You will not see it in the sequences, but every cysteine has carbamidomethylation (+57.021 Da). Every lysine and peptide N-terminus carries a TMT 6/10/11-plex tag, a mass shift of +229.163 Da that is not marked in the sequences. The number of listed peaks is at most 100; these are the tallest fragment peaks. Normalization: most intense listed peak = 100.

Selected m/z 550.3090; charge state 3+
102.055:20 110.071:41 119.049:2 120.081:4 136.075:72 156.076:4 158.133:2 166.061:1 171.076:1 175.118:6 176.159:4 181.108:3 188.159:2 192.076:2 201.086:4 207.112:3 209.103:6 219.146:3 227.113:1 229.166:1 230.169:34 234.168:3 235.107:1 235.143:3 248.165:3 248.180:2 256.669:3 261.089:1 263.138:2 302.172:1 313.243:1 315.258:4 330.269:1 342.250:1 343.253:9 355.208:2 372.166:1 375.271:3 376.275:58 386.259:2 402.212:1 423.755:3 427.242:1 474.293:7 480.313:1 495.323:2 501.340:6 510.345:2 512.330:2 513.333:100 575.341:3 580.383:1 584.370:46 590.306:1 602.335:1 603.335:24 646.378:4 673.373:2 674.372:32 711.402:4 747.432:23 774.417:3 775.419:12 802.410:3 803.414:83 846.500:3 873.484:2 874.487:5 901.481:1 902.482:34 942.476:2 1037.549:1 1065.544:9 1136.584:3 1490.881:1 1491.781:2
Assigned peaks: 376.275: y(1) +K, 513.333: y(2) +H, 584.370: y(3) +A, 747.432: y(4) +Y, 846.500: y(5) +V, 423.755: y(5) 2+, 343.253: b(1) +L, 474.293: b(2) +M, 603.335: b(3) +E, 674.372: b(4) +A, 803.414: b(5) +E, 902.482: b(6) +V, 1065.544: b(7) +Y, 1136.584: b(8) +A, 495.323: y(2)-H2O, 315.258: a(1), 575.341: a(3), 646.378: a(4), 775.419: a(5), 874.487: a(6), 1037.549: a(7), 181.108: int AH-CO, 201.086: int EA, 207.112: int YA-CO, 209.103: int AH, 235.107: int YA, 235.143: int VY-CO, 261.089: int ME, 263.138: int VY, 372.166: int YAH, 102.055: imm E, 110.071: imm H, 136.075: imm Y, 230.169: whole tag
Top hit: LMEAEVYAHK
Confidence: high
Chemical formula: C69[13C]8H123N15[15N]2O20S
Calculated mass: 1647.9060 Da
Mass error: -0.5 ppm
Intensity explained: 88%
Bond coverage: 9 of 9
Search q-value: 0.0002

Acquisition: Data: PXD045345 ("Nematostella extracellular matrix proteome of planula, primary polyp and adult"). The sample was prepared from Nematostella vectensis. Sample details: material: decellularized mesoglea (extracellular matrix). For digestion, trypsin was used. MS instrument: Q Exactive.